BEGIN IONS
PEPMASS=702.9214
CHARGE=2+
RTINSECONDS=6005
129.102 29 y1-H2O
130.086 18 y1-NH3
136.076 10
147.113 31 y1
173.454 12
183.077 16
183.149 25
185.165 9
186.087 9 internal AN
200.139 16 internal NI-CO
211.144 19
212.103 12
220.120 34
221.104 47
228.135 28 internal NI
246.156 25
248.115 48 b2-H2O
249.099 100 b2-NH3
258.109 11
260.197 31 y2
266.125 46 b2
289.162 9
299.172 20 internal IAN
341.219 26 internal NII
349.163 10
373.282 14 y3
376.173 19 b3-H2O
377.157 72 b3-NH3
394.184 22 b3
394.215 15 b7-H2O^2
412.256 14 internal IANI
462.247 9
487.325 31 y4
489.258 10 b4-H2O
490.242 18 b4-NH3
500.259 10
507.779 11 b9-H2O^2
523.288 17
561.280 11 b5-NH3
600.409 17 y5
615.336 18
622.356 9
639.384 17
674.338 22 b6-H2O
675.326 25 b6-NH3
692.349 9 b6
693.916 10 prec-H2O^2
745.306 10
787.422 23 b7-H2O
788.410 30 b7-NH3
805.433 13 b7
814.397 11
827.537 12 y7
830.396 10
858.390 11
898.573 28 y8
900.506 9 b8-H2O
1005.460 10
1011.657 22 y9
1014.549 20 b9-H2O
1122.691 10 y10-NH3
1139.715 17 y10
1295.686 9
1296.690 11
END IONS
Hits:
  QHQIANIINLLK: very high, 99%
Formula: C63H109N19O17; Share of listed intensity explained: 70%; Bond coverage: 10 of 11; Taxon: Fusobacterium nucleatum; Observed mass: 1403.828 Da; Stretches of unproven order: Q1-H2

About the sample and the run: The specimen is from Fusobacterium nucleatum subsp. nucleatum ATCC 23726. The study maps transcript 5' and 3' ends in Fusobacterium nucleatum and characterises FoxJ, a sigma E-dependent small RNA. Proteomics compared cells overexpressing FoxJ from a plasmid with empty-plasmid controls, by analysis of an excised SDS gel band and by label-free total proteome analysis. Sample conditions: strain: ATCC 23726; material: cells; genome: NZ_CP028109.1. Digestion: trypsin. The instrument was Orbitrap Fusion, and the fragmentation method was HCD.